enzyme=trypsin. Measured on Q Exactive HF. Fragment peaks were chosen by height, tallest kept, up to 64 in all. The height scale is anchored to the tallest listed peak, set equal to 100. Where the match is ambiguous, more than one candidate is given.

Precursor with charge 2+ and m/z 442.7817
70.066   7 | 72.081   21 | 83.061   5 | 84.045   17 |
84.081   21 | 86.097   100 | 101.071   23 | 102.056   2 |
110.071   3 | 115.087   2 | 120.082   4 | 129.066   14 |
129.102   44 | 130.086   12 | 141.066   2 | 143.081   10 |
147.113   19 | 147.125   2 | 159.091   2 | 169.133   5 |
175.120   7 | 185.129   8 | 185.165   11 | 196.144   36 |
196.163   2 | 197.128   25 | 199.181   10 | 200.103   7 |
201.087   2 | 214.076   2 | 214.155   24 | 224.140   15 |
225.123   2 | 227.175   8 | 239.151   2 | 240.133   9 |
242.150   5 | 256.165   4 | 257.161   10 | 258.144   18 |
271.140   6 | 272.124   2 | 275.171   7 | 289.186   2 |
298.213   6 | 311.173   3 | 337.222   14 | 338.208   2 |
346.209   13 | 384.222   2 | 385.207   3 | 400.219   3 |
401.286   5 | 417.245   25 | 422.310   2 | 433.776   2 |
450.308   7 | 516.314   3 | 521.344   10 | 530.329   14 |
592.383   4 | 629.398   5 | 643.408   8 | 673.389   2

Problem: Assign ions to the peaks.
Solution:
ion	m/z
y1+	147.11
y2+	275.17
y3+	346.21
y4+	417.25
y5+	530.33
y6+	643.41
b2+	242.15
y1-H2O+	129.10
y1-NH3+	130.09
y2-H2O+	257.16
y2-NH3+	258.14
y4-NH3+	400.22
b2-H2O+	224.14
b2-NH3+	225.12
b3-H2O+	337.22
b3-NH3+	338.21
b4-H2O+	450.31
b5-H2O+	521.34
b6-H2O+	592.38
a1+	101.07
a2+	214.16
precursor-H2O++	433.78
int AA-CO	115.09
int AA	143.08
int LA	185.13
int IL-CO	199.18
int AQ	200.10
int IL	227.18
int LAA	256.17
int AAQ	271.14
int LLA	298.21
int LAAQ	384.22
imm(Q-NH3)	84.05
imm(K-NH3)	84.08
imm(L/I)	86.10

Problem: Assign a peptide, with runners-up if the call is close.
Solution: QILLAAQK (prob. 0.99)

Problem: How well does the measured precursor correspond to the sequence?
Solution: Theory gives m/z 442.7818; the error is then -0.3 ppm.

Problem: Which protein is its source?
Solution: Lon protease (lon, A0A1I7NGD9, Hyphomicrobium facile), residues 55 to 62; the same sequence is also encoded elsewhere (other genes: 1).

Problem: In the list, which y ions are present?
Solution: y1, y2, y3, y4, y5 and y6.